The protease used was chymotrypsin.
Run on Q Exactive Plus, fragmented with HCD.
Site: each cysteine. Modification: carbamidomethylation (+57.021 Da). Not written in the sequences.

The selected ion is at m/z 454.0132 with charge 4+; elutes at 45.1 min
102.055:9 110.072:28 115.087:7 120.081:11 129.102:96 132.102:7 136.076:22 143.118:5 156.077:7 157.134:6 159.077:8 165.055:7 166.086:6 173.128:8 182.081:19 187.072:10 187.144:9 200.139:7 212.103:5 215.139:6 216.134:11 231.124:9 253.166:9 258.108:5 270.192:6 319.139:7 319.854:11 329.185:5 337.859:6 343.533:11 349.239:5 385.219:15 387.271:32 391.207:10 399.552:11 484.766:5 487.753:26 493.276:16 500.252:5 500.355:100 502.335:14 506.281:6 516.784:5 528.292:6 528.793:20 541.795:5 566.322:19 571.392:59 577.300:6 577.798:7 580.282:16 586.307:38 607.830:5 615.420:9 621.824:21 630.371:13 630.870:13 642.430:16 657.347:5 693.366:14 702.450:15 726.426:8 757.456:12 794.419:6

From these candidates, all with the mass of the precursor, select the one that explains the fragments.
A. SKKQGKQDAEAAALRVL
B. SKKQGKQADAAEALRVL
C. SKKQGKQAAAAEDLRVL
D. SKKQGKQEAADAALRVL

D, sequence SKKQGKQEAADAALRVL. Matches (b and y ions) = 11 for A, 8 for B, 6 for C and 15 for D.

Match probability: 98%
Assigned peaks:
y1	132.102
y3	387.271
y4	500.355
y5	571.392
y6	642.430
y7	757.456
b2	216.134
b9 2+	493.276
b9 3+	329.185
b10 2+	528.793
b11 2+	586.307
b11 3+	391.207
b12 2+	621.824
b13 2+	657.347
b15 3+	528.292
y10-NH3 2+	506.281
b9-NH3 2+	484.766
b11-H2O 2+	577.300
b11-NH3 2+	577.798
internal AD-CO	159.077
internal AD	187.072
internal QE	258.108
internal LR	270.192
immonium E	102.055